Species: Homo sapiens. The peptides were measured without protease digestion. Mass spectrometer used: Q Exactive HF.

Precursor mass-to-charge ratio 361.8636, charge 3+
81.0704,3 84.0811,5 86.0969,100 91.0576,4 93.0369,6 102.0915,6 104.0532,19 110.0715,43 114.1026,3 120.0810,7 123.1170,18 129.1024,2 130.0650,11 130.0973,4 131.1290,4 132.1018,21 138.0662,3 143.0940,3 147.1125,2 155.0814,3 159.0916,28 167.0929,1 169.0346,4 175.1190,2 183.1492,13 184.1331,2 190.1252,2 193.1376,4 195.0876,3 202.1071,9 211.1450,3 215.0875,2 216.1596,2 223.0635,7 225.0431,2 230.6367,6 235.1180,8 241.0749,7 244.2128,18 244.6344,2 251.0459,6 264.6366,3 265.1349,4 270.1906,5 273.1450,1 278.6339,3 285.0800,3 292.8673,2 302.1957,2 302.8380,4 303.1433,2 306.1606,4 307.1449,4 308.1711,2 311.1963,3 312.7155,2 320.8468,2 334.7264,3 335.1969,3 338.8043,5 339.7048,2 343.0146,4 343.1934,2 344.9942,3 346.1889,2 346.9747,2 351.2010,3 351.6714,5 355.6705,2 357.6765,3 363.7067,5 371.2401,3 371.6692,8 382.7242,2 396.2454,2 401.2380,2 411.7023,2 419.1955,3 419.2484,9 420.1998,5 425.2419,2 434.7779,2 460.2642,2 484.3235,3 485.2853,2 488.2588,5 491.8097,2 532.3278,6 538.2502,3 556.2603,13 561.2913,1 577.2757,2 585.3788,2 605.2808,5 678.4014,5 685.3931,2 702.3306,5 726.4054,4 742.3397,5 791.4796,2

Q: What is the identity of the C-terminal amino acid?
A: Leucine or isoleucine, L/I.

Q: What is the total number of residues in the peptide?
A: Length: 9 residues.

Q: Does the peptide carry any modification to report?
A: No reportable modification.

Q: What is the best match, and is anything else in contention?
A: HPPSHWPLI (almost certain)

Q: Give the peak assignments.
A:
- immonium L/I, 86.10
- immonium H, 110.07
- immonium W, 159.09
- y(1), 132.10
- int. PL-CO, 183.15
- b(5), 556.26
- b(6)^2+, 371.67
- b(2), 235.12
- b(6), 742.34
- int. PPSHW, 605.28
- b(7)^2+, 420.20
- int. PPSHWP, 702.33
- int. PL, 211.15
- b(5)-H2O, 538.25
- b(5)^2+, 278.63

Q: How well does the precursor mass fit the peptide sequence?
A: The theoretical m/z is 361.8627, which gives an error of +2.6 ppm.

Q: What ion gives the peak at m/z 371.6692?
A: m/z 371.6692 is b(6)^2+: the first 6 residues (HPPSHW), charge 2+.

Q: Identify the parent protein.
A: Catenin beta-1 (CTNNB1, P35222), residues 499 to 507.

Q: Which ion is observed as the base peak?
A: Ion immonium L/I is the peak at m/z 86.0969: the immonium ion of leucine or isoleucine.